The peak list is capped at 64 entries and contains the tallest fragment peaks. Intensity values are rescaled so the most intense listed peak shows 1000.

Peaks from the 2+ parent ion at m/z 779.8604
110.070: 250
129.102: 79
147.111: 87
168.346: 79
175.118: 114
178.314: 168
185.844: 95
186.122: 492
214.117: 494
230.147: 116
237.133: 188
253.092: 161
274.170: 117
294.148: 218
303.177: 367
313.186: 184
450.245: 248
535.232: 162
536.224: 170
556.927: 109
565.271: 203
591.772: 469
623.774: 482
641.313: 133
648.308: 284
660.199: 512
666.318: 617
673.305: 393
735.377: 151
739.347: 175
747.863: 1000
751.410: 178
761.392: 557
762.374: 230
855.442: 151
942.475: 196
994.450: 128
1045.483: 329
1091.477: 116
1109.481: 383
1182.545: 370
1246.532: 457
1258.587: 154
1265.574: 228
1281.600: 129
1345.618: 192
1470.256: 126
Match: NVVHDTLDQNEM[Oxidation]K (prob. 0.99)
Calculated monoisotopic mass: 1557.7093 Da
Precursor mass error: -2.0 ppm
Share of listed intensity explained: 68%
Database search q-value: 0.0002
Stretches of unproven order: N1-V2, L7-E11
Peak annotations: 147.111 [y1], 294.148 [y2], 994.450 [y8], 1109.481 [y9], 1246.532 [y10], 623.774 [y10^2+], 673.305 [y11^2+], 214.117 [b2], 313.186 [b3], 450.245 [b4], 565.271 [b5], 666.318 [b6], 1265.574 [b11], 129.102 [y1-H2O], 1045.483 [y9-CH4SO], 591.772 [y10-CH4SO^2+], 1281.600 [y11-CH4SO], 648.308 [b6-H2O], 761.392 [b7-H2O], 762.374 [b7-NH3], 186.122 [a2], 747.863 [parent-CH4SO^2+], 237.133 [VH internal], 253.092 [HD internal], 110.070 [Imm-H]

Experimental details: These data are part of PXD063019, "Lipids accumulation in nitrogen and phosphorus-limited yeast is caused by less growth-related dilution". Species listed for the study: Yarrowia lipolytica and Rhodotorula toruloides. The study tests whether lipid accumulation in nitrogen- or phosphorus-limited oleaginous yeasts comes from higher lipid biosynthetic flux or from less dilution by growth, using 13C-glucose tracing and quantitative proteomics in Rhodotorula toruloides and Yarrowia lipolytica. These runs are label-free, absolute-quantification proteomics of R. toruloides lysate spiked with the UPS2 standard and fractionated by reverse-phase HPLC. The sample: strain: IFO0880; material: cells; method: label-free data-dependent acquisition, Orbitrap Fusion Lumos. Protease for the digest: trypsin. The fragments were produced by HCD.